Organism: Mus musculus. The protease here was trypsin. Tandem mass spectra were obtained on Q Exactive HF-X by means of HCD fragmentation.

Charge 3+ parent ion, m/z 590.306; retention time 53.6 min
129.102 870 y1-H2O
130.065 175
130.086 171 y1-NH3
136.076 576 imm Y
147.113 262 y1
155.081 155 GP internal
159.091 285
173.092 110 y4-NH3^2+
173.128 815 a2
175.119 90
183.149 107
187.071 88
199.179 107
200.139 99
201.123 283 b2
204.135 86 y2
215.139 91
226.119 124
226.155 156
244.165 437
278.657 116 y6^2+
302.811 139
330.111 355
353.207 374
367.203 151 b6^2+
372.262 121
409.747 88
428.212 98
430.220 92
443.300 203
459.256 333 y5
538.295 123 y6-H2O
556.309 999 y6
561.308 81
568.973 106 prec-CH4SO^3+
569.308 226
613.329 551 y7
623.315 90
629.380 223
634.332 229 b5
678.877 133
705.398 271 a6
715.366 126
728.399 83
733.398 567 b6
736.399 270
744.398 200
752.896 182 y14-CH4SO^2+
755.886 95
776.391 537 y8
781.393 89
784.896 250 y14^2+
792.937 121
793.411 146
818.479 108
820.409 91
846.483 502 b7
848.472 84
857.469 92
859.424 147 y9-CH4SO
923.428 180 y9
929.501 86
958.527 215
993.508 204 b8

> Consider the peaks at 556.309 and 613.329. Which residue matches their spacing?
Here the gap is 57.020, a match for glycine (G) with its residue mass of 57.021.

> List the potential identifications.
- SLYRNVLM(+15.99)YGPPGTGK: 99%
Probable second peptide in the scan: EAM(+15.99)EDGEIDGNKVTLDWAKPK, 4+, precursor 591.29. Ions: y2 244.165, y3 372.262, y4 443.300, y5 629.380, y6 744.398